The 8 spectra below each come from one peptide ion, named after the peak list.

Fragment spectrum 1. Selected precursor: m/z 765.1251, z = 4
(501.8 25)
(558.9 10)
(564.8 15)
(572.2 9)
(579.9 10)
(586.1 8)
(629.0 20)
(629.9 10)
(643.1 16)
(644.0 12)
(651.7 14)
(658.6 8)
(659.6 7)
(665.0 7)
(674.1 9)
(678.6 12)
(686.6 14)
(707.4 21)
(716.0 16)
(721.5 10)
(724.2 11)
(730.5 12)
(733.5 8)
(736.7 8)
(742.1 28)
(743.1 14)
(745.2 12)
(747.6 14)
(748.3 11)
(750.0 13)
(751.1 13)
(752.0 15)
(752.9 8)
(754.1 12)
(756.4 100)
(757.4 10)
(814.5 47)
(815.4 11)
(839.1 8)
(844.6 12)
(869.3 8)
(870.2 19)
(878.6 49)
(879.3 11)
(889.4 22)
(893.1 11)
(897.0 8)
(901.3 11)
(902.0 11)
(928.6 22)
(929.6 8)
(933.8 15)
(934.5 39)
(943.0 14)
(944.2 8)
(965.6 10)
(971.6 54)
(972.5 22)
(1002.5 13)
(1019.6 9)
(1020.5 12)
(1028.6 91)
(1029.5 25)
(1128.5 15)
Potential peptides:
* KEPGDFTNINGEQSGQVKPSSDGIDNPVK (confidence 99%)
Modified residues: none; Chemical formula: C129H205N37O49
Peak labels:
m/z 572.2: y5
m/z 1128.5: y11
m/z 814.5: y16^2
m/z 878.6: y17^2
m/z 943.0: y18^2
m/z 971.6: y19^2
m/z 1028.6: y20^2
m/z 889.4: b8
m/z 1002.5: b9
m/z 501.8: b9^2
m/z 558.9: b10^2
m/z 716.0: b13^2
m/z 965.6: b18^2
m/z 869.3: y17-H2O^2

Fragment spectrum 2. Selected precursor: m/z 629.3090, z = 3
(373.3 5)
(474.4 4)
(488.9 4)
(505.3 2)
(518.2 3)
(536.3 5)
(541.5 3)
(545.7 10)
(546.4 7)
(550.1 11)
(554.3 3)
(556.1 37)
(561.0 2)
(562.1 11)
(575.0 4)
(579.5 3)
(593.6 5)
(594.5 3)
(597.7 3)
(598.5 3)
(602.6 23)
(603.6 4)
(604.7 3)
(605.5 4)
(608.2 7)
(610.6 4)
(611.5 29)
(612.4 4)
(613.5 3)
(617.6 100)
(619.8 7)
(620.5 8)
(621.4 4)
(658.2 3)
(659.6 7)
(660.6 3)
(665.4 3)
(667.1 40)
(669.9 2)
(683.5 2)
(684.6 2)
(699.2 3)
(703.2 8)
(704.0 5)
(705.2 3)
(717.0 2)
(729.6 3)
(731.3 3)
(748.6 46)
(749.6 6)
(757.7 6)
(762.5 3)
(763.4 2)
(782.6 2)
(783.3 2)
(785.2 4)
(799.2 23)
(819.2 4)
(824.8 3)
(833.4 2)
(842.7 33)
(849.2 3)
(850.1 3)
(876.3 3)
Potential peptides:
* DSSTYELNFMQAKPVR (confidence 90%)
Modified residues: none; Chemical formula: C82H128N22O27S
Peak labels:
m/z 545.7: y9^2
m/z 602.6: y10^2
m/z 667.1: y11^2
m/z 748.6: y12^2
m/z 799.2: y13^2
m/z 842.7: y14^2
m/z 562.1: y14^3
m/z 554.3: b5

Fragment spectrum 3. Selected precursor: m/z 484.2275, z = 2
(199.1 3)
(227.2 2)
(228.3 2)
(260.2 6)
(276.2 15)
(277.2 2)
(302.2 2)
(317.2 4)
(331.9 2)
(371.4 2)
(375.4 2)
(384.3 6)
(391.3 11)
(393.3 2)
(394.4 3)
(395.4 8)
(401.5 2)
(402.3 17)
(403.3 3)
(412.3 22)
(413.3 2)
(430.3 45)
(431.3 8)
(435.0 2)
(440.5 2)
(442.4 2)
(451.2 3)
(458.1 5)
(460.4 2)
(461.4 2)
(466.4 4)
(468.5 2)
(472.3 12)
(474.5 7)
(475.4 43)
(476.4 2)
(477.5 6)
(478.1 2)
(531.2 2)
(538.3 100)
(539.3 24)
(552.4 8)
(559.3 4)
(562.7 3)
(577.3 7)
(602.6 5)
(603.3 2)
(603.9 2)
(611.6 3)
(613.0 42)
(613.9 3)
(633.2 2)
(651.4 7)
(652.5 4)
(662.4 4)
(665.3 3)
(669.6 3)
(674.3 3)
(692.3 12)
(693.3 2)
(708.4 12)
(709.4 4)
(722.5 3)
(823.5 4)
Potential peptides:
* SGDGIFDTR (confidence 99%)
Modified residues: none; Chemical formula: C40H62N12O16
Peak labels:
m/z 276.2: y2
m/z 391.3: y3
m/z 538.3: y4
m/z 651.4: y5
m/z 708.4: y6
m/z 823.5: y7
m/z 260.2: b3
m/z 317.2: b4
m/z 430.3: b5
m/z 577.3: b6
m/z 692.3: b7
m/z 559.3: b6-H2O
m/z 674.3: b7-H2O
m/z 402.3: a5
m/z 412.3: y7^2 or b5-H2O
m/z 475.4: parent-H2O^2
m/z 431.3: b5 13C
m/z 539.3: y4 13C
m/z 652.5: y5 13C
m/z 693.3: b7 13C
m/z 709.4: y6 13C

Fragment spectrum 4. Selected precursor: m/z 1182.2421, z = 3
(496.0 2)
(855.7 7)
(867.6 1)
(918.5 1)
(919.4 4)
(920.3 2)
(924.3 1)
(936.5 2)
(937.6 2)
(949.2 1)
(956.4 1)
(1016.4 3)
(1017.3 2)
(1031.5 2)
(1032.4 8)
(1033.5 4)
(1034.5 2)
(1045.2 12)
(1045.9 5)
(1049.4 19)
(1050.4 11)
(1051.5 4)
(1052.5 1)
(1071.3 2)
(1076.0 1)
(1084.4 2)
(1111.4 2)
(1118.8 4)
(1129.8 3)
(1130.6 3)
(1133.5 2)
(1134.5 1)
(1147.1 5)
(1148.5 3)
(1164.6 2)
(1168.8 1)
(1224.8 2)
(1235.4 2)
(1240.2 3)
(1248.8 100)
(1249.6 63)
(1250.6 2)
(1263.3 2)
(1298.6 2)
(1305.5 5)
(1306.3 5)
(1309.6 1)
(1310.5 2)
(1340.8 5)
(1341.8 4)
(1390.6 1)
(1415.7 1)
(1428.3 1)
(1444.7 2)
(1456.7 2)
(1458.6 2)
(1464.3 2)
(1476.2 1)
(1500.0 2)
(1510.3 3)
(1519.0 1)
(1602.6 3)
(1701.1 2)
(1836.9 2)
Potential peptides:
* FIDNEFVAIPYFGPPQPGINDNEENSPSLPVK (confidence 90%)
Modified residues: none; Chemical formula: C163H238N38O51
Peak labels:
m/z 855.7: y16^2
m/z 1016.4: y19^2
m/z 1045.2: y20^2
m/z 1118.8: y21^2
m/z 1248.8: y23^2
m/z 1305.5: y24^2
m/z 1340.8: y25^2
m/z 1049.4: b9
m/z 1456.7: b12
m/z 1032.4: b9-NH3
m/z 1033.5: b9-NH3 13C
m/z 1050.4: b9 13C

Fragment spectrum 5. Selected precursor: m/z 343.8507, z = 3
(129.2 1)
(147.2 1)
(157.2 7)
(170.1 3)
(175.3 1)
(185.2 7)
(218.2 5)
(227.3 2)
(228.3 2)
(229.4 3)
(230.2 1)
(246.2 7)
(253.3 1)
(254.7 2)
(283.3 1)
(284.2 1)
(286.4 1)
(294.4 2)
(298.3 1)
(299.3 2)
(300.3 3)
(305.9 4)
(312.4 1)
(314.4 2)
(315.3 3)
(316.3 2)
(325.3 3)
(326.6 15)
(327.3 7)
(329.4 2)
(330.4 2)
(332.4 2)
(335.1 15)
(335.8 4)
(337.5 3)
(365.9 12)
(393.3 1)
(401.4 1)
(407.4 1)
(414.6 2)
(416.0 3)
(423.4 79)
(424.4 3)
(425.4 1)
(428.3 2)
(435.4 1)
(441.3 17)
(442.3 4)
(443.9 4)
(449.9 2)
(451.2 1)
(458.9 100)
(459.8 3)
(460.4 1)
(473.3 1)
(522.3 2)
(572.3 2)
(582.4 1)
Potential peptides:
* LADAHDLFK (confidence 99%)
Modified residues: none; Chemical formula: C47H72N12O14
Peak labels:
m/z 522.3: y4
m/z 330.4: y5^2
m/z 365.9: y6^2
m/z 423.4: y7^2
m/z 458.9: y8^2
m/z 185.2: b2
m/z 254.7: b5^2
m/z 157.2: a2

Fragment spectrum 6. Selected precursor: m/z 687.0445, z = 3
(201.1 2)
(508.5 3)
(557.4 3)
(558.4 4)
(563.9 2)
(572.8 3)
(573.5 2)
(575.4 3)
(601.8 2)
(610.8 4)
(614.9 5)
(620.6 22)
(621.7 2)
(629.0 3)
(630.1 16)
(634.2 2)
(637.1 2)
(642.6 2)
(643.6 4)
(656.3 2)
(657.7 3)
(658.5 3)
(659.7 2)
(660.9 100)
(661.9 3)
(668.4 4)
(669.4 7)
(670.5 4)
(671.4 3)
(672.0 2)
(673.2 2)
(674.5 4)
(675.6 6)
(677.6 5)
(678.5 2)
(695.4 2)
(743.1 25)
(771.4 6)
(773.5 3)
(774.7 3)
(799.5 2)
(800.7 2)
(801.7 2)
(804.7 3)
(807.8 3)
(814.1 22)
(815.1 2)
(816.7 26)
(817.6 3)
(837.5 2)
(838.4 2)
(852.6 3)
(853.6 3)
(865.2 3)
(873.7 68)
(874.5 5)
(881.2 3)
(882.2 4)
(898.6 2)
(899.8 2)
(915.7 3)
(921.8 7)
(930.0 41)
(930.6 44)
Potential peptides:
* SLINFLLNEYHELLGVGK (confidence 99%)
Modified residues: none; Chemical formula: C96H151N23O27; From protein: Uncharacterized protein (CGI_10019485, K1QHE4); Species: Magallana gigas
Peak labels:
m/z 852.6: y8
m/z 508.5: y9^2
m/z 572.8: y10^2
m/z 630.1: y11^2
m/z 743.1: y13^2
m/z 816.7: y14^2
m/z 873.7: y15^2
m/z 930.0: y16^2
m/z 620.6: y16^3
m/z 201.1: b2
m/z 575.4: b5

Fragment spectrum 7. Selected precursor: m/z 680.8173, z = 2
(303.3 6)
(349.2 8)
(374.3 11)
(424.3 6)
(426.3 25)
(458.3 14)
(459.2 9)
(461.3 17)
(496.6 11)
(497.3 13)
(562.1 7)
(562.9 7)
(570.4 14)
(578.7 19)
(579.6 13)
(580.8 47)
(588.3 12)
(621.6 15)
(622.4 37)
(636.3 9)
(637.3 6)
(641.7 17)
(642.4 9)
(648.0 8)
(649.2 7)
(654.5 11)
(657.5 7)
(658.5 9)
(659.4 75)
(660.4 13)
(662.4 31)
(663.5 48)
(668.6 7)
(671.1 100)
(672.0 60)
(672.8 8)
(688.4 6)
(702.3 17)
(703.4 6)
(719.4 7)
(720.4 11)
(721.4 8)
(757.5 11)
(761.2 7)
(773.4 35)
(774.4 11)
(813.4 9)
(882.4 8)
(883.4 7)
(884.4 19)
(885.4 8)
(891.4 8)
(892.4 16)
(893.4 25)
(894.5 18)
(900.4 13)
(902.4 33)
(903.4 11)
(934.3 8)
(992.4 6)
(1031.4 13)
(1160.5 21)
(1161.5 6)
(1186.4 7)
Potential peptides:
* TVEEENPTSAQR (confidence 99%)
Modified residues: none; Chemical formula: C54H89N17O24
Peak labels:
m/z 303.3: y2
m/z 374.3: y3
m/z 461.3: y4
m/z 659.4: y6
m/z 773.4: y7
m/z 902.4: y8
m/z 1031.4: y9
m/z 1160.5: y10
m/z 580.8: y10^2
m/z 459.2: b4
m/z 588.3: b5
m/z 702.3: b6
m/z 900.4: b8
m/z 1186.4: b11
m/z 884.4: y8-H2O
m/z 882.4: b8-H2O
m/z 660.4: y6 13C
m/z 703.4: b6 13C
m/z 774.4: y7 13C
m/z 903.4: y8 13C
m/z 1161.5: y10 13C

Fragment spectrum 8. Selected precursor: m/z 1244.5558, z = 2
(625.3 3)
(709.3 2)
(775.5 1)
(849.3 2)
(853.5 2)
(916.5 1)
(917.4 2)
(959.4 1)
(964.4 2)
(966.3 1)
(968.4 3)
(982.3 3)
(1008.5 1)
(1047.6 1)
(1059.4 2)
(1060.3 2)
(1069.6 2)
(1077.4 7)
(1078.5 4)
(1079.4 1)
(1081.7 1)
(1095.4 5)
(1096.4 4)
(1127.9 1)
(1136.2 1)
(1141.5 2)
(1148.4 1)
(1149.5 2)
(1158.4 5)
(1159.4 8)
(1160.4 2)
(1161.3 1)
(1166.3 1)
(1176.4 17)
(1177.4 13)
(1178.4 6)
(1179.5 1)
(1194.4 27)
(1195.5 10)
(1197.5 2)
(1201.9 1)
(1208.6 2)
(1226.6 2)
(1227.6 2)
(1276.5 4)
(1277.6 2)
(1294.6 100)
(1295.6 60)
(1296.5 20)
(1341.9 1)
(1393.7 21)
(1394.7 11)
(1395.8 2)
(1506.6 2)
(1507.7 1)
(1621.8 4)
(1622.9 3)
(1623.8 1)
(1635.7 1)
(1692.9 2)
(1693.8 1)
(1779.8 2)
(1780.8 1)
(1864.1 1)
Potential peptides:
* SMSNSSDSADIVPQTDLDTFETK (confidence 99%)
Modified residues: none; Chemical formula: C102H162N26O44S
Peak labels:
m/z 625.3: y5
m/z 968.4: y8
m/z 1069.6: y9
m/z 1294.6: y11
m/z 1393.7: y12
m/z 1506.6: y13
m/z 1621.8: y14
m/z 709.3: b7
m/z 982.3: b10
m/z 1095.4: b11
m/z 1194.4: b12
m/z 1276.5: y11-H2O
m/z 1077.4: b11-H2O
m/z 1176.4: b12-H2O
m/z 1096.4: b11 13C
m/z 1177.4: b12-H2O 13C
m/z 1195.5: b12 13C
m/z 1295.6: y11 13C
m/z 1394.7: y12 13C
m/z 1507.7: y13 13C
m/z 1622.9: y14 13C

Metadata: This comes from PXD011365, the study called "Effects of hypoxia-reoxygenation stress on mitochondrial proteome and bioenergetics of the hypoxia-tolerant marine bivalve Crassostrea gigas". The sample was obtained from Magallana gigas. Digestion of the proteins employed trypsin. The fragment scans are low resolution (about ±0.5 m/z).